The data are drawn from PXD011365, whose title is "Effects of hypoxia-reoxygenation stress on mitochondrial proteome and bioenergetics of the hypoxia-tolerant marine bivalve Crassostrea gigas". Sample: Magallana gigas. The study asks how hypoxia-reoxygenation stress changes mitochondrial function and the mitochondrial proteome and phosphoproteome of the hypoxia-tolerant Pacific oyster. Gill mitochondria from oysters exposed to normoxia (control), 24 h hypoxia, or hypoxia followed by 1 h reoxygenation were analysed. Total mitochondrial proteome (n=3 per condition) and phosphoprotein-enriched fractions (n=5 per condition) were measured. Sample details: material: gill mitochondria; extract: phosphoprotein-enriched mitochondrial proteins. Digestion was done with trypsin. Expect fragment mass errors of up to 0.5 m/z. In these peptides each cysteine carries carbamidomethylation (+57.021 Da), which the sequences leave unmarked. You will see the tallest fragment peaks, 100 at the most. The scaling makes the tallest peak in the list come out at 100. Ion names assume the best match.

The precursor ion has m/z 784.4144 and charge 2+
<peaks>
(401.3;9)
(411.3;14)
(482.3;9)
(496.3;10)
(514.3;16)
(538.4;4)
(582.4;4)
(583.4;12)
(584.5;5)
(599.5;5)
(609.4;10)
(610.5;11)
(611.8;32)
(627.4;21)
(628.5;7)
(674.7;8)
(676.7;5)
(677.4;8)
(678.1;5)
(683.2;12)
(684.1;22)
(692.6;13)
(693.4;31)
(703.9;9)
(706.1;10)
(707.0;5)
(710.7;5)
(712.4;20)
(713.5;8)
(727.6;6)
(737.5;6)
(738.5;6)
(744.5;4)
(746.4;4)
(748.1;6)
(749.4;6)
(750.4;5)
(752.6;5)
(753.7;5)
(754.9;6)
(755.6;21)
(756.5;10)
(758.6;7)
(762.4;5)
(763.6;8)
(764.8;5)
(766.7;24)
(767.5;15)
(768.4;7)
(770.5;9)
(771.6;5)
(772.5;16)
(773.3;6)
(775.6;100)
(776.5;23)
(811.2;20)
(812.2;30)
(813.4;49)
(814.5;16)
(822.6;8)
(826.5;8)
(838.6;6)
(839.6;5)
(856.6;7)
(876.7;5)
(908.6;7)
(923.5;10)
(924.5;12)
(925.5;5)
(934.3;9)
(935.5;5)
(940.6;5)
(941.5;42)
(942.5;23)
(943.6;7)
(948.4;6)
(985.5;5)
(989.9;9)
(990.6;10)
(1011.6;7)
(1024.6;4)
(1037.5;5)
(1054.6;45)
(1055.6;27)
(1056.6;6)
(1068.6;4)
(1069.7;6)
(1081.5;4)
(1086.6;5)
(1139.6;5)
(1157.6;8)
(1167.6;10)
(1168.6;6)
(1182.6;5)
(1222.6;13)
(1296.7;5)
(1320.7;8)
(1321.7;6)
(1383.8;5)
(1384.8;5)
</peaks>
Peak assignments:
* 411.3 = y3
* 482.3 = y4
* 583.4 = y5
* 712.4 = y6
* 813.4 = y7
* 941.5 = y8
* 1054.6 = y9
* 1167.6 = y10
* 1296.7 = y11
* 1383.8 = y12
* 692.6 = y12++
* 401.3 = b4
* 514.3 = b5
* 627.4 = b6
* 755.6 = b7
* 856.6 = b8
* 1086.6 = b10
* 1157.6 = b11
* 1320.7 = b12
* 923.5 = y8-H2O
* 924.5 = y8-NH3
* 1037.5 = y9-NH3
* 496.3 = b5-H2O
* 609.4 = b6-H2O
* 737.5 = b7-H2O
* 738.5 = b7-NH3
* 1068.6 = b10-H2O
* 1069.7 = b10-NH3
* 1139.6 = b11-H2O
* 599.5 = a6
* 775.6 = prec-H2O++
* 628.5 = b6 M+1
* 713.5 = y6 M+1
* 756.5 = b7 M+1
* 814.5 = y7 M+1
* 925.5 = y8-NH3 M+1
* 942.5 = y8 M+1
* 1055.6 = y9 M+1
* 1168.6 = y10 M+1
* 1321.7 = b12 M+1
* 1384.8 = y12 M+1
Possible identities: {"IASELLQTETAYTK": 0.99}
PTMs: none
Elemental formula: C69H114N16O25
Calculated monoisotopic mass: 1566.8141 Da
Precursor mass error: +0.1 ppm
Share of listed intensity explained: 53%
Order not shown by the fragments: I1-A2, T13-K14